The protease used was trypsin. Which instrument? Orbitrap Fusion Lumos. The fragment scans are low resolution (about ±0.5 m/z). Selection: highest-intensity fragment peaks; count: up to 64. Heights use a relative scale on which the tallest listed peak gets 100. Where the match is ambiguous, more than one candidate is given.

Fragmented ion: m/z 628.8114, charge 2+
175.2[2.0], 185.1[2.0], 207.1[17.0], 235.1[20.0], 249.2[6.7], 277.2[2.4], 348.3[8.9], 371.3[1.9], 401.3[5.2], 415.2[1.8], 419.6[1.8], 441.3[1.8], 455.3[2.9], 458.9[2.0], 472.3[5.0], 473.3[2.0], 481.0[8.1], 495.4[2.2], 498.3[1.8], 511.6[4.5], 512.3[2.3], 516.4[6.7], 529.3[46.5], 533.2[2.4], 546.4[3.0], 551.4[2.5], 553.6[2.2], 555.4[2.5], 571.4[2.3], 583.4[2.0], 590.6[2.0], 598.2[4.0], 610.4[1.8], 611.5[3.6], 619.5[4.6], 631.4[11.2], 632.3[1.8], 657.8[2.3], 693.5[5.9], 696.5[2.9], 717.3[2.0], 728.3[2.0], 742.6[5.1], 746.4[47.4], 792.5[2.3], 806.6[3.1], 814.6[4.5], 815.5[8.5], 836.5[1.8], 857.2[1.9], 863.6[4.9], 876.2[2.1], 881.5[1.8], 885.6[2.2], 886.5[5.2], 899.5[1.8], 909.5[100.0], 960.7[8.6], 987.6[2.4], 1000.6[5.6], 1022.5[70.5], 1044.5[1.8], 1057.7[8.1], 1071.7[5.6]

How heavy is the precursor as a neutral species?
1255.608 Da [(m/z − 1.00728) × 2].

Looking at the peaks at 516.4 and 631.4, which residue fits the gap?
The separation is 115.0, consistent with aspartate (D) at residue mass 115.0.

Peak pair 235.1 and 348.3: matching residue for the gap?
For a gap of 113.2, the match is leucine or isoleucine (L/I), with residue mass 113.1.

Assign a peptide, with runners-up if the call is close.
#1 AYLYDDDLLR, probability 99%

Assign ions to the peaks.
- 175.2: y1
- 207.1: a2
- 235.1: b2
- 348.3: b3
- 401.3: y3
- 455.3: y7²⁺
- 516.4: y4
- 631.4: y5
- 632.3: y5 iso1
- 746.4: y6
- 909.5: y7
- 1022.5: y8